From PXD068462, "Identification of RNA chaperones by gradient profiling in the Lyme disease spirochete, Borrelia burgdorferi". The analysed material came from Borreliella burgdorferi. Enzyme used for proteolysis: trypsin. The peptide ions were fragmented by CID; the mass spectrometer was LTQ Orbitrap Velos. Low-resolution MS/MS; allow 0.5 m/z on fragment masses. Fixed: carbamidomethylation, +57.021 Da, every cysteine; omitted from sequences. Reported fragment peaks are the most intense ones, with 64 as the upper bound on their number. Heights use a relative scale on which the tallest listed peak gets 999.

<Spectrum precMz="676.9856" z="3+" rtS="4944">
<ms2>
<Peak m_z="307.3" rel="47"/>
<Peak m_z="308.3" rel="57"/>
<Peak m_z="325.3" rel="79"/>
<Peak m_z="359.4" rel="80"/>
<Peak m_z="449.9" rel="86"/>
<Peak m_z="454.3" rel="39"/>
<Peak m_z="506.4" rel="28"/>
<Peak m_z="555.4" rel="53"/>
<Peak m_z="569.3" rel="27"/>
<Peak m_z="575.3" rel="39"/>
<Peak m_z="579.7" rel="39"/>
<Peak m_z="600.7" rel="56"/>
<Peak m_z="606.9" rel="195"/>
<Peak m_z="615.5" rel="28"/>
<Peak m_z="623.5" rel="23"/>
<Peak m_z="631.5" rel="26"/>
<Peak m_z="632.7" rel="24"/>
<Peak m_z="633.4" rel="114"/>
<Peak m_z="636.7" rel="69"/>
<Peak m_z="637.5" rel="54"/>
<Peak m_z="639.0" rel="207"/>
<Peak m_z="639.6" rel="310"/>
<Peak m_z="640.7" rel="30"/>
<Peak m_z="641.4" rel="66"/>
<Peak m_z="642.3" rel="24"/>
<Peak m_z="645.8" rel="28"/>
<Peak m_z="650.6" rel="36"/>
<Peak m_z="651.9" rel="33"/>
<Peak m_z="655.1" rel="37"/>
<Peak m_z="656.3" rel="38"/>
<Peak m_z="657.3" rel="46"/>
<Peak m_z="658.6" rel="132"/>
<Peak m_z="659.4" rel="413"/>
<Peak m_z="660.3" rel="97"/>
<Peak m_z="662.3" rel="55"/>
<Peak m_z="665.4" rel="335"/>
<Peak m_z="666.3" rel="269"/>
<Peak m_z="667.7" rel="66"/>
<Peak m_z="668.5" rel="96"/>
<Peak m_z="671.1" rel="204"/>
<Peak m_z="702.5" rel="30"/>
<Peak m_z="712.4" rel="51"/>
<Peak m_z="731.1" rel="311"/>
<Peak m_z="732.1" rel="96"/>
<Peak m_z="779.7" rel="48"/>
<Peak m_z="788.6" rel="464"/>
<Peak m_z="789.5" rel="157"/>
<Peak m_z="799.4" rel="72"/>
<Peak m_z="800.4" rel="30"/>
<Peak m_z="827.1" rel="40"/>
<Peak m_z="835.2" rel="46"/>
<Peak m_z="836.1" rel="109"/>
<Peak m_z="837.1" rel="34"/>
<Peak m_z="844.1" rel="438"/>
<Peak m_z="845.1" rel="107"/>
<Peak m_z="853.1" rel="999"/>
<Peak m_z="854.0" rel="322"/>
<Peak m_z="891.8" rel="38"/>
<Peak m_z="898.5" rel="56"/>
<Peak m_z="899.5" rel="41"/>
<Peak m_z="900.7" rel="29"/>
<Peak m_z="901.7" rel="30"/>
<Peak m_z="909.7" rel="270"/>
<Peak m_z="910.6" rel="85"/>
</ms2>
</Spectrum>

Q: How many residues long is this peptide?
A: 18 residues in total.

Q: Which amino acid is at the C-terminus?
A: The residue is arginine (R).

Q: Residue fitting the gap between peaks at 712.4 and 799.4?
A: The gap equals 87.0 and corresponds to serine (S), which has a residue mass of 87.0.

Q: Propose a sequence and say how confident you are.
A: NPIEDGMNFIVSHTDSPR
Posterior probability: 99%

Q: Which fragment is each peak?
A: 853.1 y15++; 788.6 y14++; 659.4 b12++; 731.1 y13++; 909.7 y16++; 671.1 p-H2O+++; 606.9 b11-H2O++ or y16+++; 836.1 b15++; 449.9 y8++; 359.4 y3; 325.3 b3; 799.4 y7; 898.5 y8; 712.4 y6; 899.5 y8 iso1; 454.3 b4; 575.3 y5; 800.4 y7 iso1; 702.5 y12++; 506.4 y9++; 569.3 b5

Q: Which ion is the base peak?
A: m/z 853.1 corresponds to y15++, i.e. the last 15 residues (EDGMNFIVSHTDSPR), charge 2+.